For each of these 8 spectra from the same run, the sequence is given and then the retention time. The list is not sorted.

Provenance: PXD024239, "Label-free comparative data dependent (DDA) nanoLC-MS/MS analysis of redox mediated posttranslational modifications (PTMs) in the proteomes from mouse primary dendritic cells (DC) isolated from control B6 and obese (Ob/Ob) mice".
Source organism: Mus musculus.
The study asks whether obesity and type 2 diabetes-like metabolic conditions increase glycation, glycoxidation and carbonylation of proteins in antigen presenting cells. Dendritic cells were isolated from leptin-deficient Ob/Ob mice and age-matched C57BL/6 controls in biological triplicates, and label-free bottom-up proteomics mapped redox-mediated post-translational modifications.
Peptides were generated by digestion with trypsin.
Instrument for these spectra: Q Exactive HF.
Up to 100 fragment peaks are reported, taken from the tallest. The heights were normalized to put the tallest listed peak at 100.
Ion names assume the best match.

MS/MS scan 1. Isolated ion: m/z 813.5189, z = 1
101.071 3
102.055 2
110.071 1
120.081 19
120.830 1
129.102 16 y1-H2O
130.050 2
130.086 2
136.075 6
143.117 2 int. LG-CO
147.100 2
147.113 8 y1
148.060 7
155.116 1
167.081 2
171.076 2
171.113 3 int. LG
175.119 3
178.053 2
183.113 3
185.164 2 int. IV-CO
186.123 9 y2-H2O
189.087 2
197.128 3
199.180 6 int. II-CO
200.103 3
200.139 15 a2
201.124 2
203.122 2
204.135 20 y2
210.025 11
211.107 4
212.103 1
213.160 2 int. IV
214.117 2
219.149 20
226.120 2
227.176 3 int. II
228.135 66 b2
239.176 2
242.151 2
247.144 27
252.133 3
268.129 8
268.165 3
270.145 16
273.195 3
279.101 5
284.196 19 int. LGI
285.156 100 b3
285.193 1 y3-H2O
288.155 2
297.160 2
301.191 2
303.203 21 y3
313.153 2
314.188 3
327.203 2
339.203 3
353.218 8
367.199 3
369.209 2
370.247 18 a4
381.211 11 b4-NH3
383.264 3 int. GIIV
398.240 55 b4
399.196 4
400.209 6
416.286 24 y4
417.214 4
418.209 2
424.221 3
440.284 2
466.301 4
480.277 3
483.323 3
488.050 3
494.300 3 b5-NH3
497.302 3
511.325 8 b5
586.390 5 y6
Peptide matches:
1. NLGIIVGK, 99%
Recorded at 35.3 min

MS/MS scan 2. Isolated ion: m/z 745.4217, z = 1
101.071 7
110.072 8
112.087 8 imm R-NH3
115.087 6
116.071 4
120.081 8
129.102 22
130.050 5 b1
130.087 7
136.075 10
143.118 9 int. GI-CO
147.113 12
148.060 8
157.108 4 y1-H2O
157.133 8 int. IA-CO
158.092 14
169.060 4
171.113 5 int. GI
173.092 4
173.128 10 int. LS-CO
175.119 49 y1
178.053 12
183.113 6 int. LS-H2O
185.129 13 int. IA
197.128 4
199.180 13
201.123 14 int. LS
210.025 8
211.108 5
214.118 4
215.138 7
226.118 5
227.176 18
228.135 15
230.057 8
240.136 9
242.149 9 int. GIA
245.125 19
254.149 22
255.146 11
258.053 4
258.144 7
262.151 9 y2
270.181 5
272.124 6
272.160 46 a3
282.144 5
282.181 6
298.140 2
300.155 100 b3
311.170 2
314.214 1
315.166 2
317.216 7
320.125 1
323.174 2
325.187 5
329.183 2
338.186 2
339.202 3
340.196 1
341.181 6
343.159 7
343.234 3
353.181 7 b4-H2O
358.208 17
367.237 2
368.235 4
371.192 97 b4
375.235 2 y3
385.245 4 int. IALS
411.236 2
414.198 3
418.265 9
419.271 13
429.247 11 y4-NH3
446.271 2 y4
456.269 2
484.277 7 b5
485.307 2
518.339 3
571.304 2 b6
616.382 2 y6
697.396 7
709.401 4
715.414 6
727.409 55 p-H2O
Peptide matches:
1. [Acetyl]-SGIALSR, 98%
Recorded at 29.2 min

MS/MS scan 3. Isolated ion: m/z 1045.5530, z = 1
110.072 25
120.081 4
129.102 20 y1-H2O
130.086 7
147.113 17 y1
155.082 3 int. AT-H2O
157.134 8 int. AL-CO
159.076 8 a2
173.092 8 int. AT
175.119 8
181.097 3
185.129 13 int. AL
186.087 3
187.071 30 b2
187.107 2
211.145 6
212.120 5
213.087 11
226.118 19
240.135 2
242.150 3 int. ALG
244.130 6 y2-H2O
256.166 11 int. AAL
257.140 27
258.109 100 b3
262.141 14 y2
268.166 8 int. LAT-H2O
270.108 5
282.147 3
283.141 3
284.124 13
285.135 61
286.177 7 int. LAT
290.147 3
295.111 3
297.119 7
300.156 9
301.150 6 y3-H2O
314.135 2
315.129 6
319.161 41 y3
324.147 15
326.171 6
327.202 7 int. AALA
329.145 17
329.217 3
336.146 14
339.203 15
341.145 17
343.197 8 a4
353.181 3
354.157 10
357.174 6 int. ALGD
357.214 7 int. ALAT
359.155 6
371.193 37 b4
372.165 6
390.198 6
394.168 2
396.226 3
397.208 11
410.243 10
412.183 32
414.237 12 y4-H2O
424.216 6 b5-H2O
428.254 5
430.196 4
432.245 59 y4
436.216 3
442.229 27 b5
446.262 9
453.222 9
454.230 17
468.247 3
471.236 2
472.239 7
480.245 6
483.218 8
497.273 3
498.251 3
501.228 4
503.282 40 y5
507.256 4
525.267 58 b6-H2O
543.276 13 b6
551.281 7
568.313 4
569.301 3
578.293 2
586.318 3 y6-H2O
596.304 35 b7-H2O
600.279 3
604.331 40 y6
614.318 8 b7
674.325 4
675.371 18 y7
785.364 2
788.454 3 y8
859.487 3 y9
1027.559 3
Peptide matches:
1. DAALATALGDK, 99%
Recorded at 33.4 min

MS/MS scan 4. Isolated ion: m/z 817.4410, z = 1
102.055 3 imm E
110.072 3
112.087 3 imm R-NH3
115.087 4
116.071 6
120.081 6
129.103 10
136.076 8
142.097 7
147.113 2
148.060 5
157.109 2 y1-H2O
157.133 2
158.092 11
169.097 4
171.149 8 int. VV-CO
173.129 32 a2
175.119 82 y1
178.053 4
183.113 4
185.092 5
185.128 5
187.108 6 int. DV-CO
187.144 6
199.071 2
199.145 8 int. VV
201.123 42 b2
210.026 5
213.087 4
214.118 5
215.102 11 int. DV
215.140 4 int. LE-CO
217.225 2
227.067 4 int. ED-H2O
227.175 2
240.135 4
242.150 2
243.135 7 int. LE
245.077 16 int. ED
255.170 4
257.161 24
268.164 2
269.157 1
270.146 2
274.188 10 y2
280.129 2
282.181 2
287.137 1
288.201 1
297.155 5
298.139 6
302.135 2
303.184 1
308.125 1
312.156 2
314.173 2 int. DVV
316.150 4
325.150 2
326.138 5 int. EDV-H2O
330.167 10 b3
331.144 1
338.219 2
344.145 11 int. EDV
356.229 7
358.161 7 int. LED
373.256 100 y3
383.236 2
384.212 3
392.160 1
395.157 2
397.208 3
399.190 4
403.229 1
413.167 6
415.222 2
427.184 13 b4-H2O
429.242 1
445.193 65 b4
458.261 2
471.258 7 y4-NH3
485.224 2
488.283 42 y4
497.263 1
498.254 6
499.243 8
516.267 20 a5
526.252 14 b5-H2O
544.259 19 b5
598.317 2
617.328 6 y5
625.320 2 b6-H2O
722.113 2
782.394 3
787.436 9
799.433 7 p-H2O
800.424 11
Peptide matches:
1. SLEDVVR, 99%
Recorded at 26.8 min

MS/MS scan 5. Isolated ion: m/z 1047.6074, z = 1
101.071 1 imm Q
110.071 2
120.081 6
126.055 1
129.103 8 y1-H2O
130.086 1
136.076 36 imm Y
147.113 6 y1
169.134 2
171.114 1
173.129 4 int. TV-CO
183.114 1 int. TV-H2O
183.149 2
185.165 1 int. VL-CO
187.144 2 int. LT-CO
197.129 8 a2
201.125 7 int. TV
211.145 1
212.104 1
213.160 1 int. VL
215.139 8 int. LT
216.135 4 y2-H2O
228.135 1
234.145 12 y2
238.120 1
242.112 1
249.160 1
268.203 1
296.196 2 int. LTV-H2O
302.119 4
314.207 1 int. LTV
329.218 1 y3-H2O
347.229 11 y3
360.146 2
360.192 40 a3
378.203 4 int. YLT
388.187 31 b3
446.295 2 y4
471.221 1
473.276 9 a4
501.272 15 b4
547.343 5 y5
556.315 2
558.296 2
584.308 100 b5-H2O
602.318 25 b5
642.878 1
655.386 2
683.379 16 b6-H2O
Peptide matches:
1. [Gln->pyro-Glu]-QLYLTVLSK, 99%
Recorded at 66.3 min

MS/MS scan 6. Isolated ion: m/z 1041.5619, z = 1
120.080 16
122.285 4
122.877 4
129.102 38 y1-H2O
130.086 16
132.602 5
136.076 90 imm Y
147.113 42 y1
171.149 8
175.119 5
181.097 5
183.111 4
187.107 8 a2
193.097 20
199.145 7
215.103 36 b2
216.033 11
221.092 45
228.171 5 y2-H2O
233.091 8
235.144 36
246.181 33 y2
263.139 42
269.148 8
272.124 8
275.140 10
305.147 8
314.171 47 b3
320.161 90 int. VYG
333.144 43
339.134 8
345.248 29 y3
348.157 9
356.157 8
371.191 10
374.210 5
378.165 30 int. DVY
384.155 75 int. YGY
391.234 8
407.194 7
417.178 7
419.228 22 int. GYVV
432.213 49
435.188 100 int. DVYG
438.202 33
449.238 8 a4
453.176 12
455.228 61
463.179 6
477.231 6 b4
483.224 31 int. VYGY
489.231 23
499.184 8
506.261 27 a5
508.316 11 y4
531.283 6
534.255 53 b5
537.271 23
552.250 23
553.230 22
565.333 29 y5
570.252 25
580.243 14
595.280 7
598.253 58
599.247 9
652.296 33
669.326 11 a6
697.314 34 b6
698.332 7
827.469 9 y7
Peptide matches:
1. VDVYGYVVK, 99%
Recorded at 42.8 min

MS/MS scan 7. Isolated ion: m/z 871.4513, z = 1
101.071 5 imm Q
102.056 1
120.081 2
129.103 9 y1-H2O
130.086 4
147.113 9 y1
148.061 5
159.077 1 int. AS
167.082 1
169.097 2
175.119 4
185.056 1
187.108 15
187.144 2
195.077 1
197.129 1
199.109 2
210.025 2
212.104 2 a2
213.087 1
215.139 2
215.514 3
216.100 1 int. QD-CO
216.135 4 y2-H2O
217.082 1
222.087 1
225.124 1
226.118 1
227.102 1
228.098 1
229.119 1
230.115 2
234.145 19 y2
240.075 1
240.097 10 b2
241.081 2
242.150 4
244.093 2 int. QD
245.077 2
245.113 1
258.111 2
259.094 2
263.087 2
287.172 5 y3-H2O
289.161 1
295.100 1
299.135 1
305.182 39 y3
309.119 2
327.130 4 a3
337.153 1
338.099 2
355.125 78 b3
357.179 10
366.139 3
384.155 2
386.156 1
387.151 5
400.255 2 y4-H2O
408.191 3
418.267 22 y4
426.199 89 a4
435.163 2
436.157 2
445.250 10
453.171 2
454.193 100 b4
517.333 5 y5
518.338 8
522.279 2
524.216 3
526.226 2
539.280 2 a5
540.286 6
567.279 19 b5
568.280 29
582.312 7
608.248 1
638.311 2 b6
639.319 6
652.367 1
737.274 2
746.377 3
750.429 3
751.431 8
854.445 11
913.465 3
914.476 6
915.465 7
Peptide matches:
1. [Gln->pyro-Glu]-QQDVIASK, 99%
Recorded at 20.9 min

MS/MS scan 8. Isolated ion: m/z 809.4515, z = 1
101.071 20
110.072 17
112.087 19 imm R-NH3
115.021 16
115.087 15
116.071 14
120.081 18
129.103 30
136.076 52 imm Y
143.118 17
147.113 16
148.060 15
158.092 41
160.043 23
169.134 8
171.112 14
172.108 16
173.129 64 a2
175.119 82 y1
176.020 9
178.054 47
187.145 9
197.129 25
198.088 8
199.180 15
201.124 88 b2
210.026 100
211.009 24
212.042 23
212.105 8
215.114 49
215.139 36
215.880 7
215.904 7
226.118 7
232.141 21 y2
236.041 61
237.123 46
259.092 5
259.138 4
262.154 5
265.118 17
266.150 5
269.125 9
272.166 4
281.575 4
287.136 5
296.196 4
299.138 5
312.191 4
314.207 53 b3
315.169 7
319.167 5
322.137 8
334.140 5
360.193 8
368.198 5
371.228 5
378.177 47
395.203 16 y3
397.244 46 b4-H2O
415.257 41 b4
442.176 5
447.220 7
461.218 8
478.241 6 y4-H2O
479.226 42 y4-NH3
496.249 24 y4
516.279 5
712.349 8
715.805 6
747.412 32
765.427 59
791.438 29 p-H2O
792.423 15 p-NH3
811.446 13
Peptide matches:
1. SLLTYGR, 99%
Recorded at 30.0 min